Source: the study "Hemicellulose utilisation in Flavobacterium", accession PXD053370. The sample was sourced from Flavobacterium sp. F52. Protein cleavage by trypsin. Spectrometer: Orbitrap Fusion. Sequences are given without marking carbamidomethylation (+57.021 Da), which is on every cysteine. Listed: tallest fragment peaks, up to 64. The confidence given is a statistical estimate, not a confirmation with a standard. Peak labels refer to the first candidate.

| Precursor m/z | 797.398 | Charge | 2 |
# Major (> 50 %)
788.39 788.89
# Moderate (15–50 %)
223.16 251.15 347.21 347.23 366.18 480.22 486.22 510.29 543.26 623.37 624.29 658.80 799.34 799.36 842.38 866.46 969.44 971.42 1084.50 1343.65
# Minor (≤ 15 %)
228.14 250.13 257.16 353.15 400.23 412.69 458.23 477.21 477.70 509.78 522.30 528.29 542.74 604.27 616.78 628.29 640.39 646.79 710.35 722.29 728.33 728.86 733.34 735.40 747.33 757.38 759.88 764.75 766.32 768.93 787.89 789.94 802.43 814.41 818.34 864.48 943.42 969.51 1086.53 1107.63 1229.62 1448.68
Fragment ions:
ion	m/z
y3	347.23
y4	510.29
y5	623.37
y7	866.46
y11	1343.65
y12^2+	728.86
b2	251.15
b3	366.18
b4	480.22
b6	728.33
b7	842.38
b8	971.42
b8^2+	486.22
b9	1084.50
b10^2+	624.29
y6-NH3	735.40
b7-H2O^2+	412.69
b8-H2O^2+	477.21
b8-NH3^2+	477.70
b11-H2O^2+	658.80
a2	223.16
a8	943.42
precursor-H2O^2+	788.39
precursor-NH3^2+	788.89
Best match: HLDNFTNELYSIK (0.99)
PTMs: none
Formula: C72H108N18O23
Theoretical neutral mass: 1592.7835 Da
Explained intensity: 58%
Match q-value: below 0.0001
Neutral mass: 1592.781 Da
Residues whose order the peaks leave open: F5-T6, S11-K13